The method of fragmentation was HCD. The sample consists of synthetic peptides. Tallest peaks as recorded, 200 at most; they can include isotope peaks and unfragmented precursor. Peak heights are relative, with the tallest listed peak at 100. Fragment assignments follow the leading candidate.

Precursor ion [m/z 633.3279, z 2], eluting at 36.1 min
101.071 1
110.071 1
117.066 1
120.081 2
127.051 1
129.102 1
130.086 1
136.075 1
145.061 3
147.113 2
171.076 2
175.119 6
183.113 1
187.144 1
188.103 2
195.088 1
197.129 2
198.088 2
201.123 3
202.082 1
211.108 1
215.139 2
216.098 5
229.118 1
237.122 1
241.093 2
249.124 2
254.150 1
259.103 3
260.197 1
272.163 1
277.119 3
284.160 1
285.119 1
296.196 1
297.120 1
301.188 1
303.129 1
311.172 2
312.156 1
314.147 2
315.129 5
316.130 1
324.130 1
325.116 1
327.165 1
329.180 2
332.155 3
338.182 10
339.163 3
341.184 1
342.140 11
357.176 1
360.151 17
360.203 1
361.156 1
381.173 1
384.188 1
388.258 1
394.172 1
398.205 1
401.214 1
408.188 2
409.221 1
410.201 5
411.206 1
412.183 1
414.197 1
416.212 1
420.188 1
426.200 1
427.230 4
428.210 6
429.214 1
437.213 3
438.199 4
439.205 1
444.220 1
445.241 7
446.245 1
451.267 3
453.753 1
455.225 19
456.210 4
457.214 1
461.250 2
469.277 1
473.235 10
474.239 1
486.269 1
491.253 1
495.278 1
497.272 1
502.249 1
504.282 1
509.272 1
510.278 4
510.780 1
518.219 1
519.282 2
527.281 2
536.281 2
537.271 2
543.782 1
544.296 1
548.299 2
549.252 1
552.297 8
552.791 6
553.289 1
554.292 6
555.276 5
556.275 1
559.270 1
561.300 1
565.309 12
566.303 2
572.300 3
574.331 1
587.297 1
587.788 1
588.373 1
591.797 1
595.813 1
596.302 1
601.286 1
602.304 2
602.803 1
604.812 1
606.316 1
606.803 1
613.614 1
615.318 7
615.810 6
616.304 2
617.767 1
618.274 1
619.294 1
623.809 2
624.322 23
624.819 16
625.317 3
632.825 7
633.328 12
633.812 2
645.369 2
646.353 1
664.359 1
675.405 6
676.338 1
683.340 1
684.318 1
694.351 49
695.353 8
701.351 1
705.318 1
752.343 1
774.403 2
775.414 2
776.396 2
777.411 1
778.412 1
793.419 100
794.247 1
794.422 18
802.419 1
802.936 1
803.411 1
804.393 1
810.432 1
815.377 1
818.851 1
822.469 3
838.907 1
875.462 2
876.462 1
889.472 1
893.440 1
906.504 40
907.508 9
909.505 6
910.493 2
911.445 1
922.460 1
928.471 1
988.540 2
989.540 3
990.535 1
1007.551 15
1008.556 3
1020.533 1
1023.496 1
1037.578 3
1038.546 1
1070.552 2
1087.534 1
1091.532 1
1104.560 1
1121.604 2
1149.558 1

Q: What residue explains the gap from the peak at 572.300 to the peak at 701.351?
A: The match is glutamate (E): gap 129.051, residue mass 129.043.

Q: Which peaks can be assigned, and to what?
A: 175.12 is y1+ +R | 338.18 is y2+ +Y | 451.27 is y3+ +L | 565.31 is y4+ +N | 694.35 is y5+ +E | 793.42 is y6+ +V | 906.50 is y7+ +L | 453.75 is y7++ | 1007.55 is y8+ +T | 504.28 is y8++ | 1121.60 is y9+ +N | 561.30 is y9++ | 604.81 is y10++ +S | 145.06 is b2+ +GS | 259.10 is b3+ +N | 360.15 is b4+ +T | 473.24 is b5+ +L | 572.30 is b6+ +V | 701.35 is b7+ +E | 928.47 is b9+ +NL | 1091.53 is b10+ +Y | 676.34 is y5-H2O+ | 339.16 is y5-NH3++ | 776.40 is y6-NH3+ | 889.47 is y7-NH3+ | 445.24 is y7-NH3++ | 989.54 is y8-H2O+ | 495.28 is y8-H2O++ | 1104.56 is y9-NH3+ | 552.30 is y9-H2O++ | 552.79 is y9-NH3++ | 595.81 is y10-H2O++ | 596.30 is y10-NH3++ | 127.05 is b2-H2O+ | 241.09 is b3-H2O+ | 342.14 is b4-H2O+ | 455.23 is b5-H2O+ | 456.21 is b5-NH3+ | 554.29 is b6-H2O+ | 555.28 is b6-NH3+ | 683.34 is b7-H2O+ | 684.32 is b7-NH3+ | 911.45 is b9-NH3+ | 117.07 is a2+ | 332.16 is a4+ | 624.32 is precursor-H2O++ | 633.33 is precursor++ | 187.14 is internal TL-CO | 188.10 is internal NT-CO | 197.13 is internal TL-H2O | 198.09 is internal NT-H2O | 201.12 is internal VE-CO | 202.08 is internal SN | 211.11 is internal VE-H2O | 215.14 is internal TL | 216.10 is internal NT | 229.12 is internal VE | 285.12 is internal SNT-H2O | 303.13 is internal SNT | 311.17 is internal NTL-H2O | 329.18 is internal NTL | 357.18 is internal ENL | 416.21 is internal SNTL | 136.08 is immonium Y | 361.16 is b4+ iso1 | 457.21 is b5-NH3+ iso1 | 474.24 is b5+ iso1 | 553.29 is y9-NH3++ iso1 | 556.28 is b6-NH3+ iso1 | 624.82 is precursor-H2O++ iso1 | 625.32 is precursor-H2O++ iso2 | 695.35 is y5+ iso1 | 794.42 is y6+ iso1 | 907.51 is y7+ iso1 | 990.54 is y8-H2O+ iso1 | 1008.56 is y8+ iso1

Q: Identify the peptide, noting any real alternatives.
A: GSNTLVENLYR
P(correct): 0.99